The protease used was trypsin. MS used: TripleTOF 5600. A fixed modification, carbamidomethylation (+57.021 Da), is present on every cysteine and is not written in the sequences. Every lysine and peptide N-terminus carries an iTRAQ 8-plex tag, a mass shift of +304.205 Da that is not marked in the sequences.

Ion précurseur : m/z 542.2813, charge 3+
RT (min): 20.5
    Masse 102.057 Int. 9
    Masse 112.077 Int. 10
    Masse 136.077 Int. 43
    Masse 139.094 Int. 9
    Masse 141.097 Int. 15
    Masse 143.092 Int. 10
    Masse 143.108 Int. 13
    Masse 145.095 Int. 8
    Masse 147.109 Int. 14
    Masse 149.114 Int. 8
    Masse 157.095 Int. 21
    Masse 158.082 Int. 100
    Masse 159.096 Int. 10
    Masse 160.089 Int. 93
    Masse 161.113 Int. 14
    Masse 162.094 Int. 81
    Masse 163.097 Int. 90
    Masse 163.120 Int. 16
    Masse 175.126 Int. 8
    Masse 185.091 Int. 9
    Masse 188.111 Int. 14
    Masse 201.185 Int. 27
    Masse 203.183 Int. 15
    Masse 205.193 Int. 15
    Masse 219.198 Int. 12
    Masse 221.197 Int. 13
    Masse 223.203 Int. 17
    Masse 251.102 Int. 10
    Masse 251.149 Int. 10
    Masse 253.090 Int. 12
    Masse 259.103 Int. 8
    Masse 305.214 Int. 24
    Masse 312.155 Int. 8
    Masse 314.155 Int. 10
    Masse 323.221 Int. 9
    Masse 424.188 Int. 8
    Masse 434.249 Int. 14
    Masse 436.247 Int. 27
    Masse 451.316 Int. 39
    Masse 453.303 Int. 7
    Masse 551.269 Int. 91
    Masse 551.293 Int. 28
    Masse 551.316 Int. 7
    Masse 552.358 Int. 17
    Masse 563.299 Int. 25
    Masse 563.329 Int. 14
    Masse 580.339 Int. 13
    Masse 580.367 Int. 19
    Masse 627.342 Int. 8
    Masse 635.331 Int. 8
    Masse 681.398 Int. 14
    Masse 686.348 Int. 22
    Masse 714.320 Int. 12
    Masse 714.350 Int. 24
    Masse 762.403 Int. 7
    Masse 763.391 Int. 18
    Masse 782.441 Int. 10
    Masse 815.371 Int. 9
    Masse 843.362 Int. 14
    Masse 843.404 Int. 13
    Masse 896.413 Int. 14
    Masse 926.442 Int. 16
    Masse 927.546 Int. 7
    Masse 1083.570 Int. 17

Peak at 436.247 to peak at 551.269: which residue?
Between the peaks lies a gap of 115.022, matching aspartate (D), for which the residue mass is 115.027.

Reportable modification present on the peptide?
None.

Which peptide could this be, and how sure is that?
MDYETTEK (confidence 99%)

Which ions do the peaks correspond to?
m/z 136.077: imm(Y)
m/z 436.247: b1
m/z 451.316: y1
m/z 551.269: b2
m/z 563.329: y2-NH3
m/z 580.367: y2
m/z 681.398: y3
m/z 686.348: a3
m/z 714.350: b3
m/z 782.441: y4
m/z 843.362: b4